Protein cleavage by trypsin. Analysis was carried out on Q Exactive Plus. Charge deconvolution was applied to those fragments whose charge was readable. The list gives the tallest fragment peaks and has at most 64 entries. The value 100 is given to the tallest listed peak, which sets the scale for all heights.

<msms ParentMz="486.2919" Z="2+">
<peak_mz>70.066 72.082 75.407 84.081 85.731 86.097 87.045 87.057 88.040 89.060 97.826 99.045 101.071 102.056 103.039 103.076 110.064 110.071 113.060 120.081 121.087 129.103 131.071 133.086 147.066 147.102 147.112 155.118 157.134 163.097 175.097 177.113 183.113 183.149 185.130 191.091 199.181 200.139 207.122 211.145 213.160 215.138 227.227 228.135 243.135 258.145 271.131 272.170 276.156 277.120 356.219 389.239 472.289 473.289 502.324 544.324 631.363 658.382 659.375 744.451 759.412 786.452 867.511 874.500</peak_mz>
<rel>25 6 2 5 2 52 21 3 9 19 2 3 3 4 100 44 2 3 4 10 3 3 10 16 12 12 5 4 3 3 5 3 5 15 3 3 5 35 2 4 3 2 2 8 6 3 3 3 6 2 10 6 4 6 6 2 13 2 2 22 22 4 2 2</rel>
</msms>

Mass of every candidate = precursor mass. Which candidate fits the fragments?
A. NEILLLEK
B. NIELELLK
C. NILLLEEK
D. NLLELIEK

D, sequence NLLELIEK.

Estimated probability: 99%
Labelled peaks:
86.097 → L/I immonium
200.139 → a2
744.451 → y6
631.363 → y5
356.219 → internal-LLE
228.135 → b2
276.156 → y2
389.239 → y3
502.324 → y4
147.112 → y1
84.081 → K-NH3 immonium
102.056 → E immonium
87.057 → a1
129.103 → y1-H2O
258.145 → y2-H2O